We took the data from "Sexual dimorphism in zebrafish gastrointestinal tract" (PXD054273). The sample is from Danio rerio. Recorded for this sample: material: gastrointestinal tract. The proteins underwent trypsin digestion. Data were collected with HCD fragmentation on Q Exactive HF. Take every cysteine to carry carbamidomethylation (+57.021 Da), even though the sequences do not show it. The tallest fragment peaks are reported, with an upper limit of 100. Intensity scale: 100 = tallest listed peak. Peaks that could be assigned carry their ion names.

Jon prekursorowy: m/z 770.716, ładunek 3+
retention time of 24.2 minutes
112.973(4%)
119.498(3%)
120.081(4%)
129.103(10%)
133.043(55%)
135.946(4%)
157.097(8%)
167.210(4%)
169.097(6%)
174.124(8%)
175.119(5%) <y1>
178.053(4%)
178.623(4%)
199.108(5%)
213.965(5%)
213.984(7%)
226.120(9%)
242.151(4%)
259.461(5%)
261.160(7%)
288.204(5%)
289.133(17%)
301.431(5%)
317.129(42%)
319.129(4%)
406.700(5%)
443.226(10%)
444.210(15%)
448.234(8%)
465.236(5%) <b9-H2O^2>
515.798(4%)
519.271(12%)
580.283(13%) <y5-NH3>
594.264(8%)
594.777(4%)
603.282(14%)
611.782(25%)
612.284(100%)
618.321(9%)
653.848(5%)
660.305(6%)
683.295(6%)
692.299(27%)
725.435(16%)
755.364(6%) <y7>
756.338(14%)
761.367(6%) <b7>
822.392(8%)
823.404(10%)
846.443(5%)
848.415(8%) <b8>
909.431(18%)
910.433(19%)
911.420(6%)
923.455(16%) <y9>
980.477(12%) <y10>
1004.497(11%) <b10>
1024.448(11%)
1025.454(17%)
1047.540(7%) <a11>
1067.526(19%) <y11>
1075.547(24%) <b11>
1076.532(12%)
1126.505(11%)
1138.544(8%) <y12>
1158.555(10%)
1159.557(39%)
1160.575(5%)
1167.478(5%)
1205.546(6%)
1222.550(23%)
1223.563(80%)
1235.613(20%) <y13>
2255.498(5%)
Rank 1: RLTSSDTSVGAPASGPASAGTYTR - highly likely, 90%
Chemical formula: C95H156N30O37 | Intensity explained: 16% | Backbone bonds with an ion: 10 of 23 | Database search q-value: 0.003 | Neutral mass: 2309.126 Da | Specificity: one end was not made by the enzyme | Order not fixed by the main ion series: R1-T7, V9-G10, P16-A17, S18-T23